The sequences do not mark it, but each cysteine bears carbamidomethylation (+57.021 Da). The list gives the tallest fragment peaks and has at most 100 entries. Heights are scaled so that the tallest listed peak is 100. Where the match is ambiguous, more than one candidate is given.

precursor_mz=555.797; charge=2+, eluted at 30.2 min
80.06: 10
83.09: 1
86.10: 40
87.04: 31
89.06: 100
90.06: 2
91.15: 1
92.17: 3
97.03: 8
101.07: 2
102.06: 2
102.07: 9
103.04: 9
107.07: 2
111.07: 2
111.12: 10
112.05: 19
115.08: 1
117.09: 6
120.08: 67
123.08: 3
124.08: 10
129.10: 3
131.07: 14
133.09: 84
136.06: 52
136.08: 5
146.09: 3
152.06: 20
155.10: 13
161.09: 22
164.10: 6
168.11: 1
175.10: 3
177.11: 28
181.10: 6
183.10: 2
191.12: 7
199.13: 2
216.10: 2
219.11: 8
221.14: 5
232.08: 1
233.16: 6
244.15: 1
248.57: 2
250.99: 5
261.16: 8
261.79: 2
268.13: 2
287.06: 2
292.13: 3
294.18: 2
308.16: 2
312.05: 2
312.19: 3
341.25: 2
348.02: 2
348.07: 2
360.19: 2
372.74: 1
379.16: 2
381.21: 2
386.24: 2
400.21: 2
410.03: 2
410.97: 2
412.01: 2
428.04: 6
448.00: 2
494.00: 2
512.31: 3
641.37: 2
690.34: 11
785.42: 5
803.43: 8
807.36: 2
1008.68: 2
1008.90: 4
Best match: YQSPTILFAA
Confidence: 65%
Fragment annotation:
- imm. L/I, 86.10
- y1, 90.06
- imm. Q, 101.07
- imm. F, 120.08
- imm. Y, 136.08
- y2, 161.09
- b2, 292.13
- PTI-18 internal, 294.18
- y3, 308.16
- PTI internal, 312.19
- b3, 379.16
- b6, 690.34
- b7-18, 785.42
- b7, 803.43

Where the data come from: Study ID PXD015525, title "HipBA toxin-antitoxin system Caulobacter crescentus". Sampled organism(s): Caulobacter vibrioides NA1000. Sample details: strain: NA1000; material: cells; genotype: wild type; time: exponential phase; medium: PYE; extract: SCX fraction, IMAC phosphopeptide enrichment. Proteins were cut into peptides with trypsin. Instrument: Q Exactive (fragmentation by HCD).